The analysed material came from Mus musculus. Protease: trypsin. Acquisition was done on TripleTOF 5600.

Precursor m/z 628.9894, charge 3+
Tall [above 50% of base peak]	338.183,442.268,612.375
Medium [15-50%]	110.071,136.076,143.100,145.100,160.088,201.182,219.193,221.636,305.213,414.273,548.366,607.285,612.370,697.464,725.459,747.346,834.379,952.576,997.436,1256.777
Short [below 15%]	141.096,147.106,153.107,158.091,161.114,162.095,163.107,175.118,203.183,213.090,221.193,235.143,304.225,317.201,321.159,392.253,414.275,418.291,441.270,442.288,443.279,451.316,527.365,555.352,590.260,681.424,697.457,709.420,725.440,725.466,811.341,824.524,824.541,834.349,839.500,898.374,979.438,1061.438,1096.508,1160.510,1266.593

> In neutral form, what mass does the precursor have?
Mass (neutral) 1883.946 Da, computed as (m/z − 1.00728) × 3.

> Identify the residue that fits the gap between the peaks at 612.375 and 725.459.
A gap of 113.084 fits leucine or isoleucine (L/I), residue mass 113.084.

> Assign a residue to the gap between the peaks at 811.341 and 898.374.
Observed difference: 87.033. Matching residue: serine (S). Residue mass: 87.032.

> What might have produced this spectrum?
[+304.2054]-HIGLVYSGM[+15.9949]GPDYR
ID confidence: 99%

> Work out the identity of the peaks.
110.071 H immonium; 136.076 Y immonium; 158.091 y1-NH3; 175.118 y1; 221.636 b1²⁺; 305.213 tag ion; 321.159 y2-NH3; 338.183 y2; 414.275 a1; 442.268 b1; 527.365 a2; 555.352 b2; 590.260 y5-NH3; 607.285 y5; 612.375 b3; 697.464 a4; 725.459 b4; 811.341 y7; 824.524 b5; 898.374 y8; 997.436 y9-CH4SO; 1061.438 y9; 1096.508 y10-CH4SO; 1160.510 y10

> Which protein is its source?
Proteasome subunit alpha type-2 (Psma2, P49722), residues 71 to 84.

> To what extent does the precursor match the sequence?
The error is -2.3 ppm, given a calculated m/z of 628.9908.

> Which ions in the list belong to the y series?
y1, y2, y5, y7, y8, y9 and y10.